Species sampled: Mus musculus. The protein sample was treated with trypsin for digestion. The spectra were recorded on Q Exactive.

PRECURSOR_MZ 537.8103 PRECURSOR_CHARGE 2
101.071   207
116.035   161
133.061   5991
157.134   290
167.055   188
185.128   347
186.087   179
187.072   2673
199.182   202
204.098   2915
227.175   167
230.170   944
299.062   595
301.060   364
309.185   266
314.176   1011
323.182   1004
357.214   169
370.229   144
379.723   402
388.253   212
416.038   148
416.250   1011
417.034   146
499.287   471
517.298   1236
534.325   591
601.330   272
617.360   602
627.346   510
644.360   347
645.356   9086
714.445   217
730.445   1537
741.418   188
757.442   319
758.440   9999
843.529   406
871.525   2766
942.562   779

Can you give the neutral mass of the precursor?
First m/z − 1.00728, then × 2: 1073.606 Da.

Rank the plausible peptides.
(tmt)-WTQLLAN (prob. 99%)

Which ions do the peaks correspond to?
  758.440 b4
  645.356 b3
  133.061 y1
  204.098 y2
  871.525 b5
  187.072 y2-NH3
  730.445 a4
  517.298 b2
  416.250 b1
  230.170 intact tag
  942.562 b6
  617.360 a3
  627.346 b3-H2O
  499.287 b2-H2O
  843.529 a5
  185.128 internal LA
  157.134 internal LA-CO
  388.253 a1
  101.071 Imm-Q
  199.182 internal LL-CO
  741.418 b4-NH3
  186.087 y2-H2O
  227.175 internal LL
  116.035 y1-NH3

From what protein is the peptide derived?
Spectrin alpha chain, non-erythrocytic 1 (Sptan1, P16546), residues 2065 to 2071.

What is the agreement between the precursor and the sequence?
The theoretical m/z is 537.8109, which gives an error of -1.1 ppm.

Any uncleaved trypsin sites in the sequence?
No missed cleavages.

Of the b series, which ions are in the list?
b1, b2, b3, b4, b5 and b6.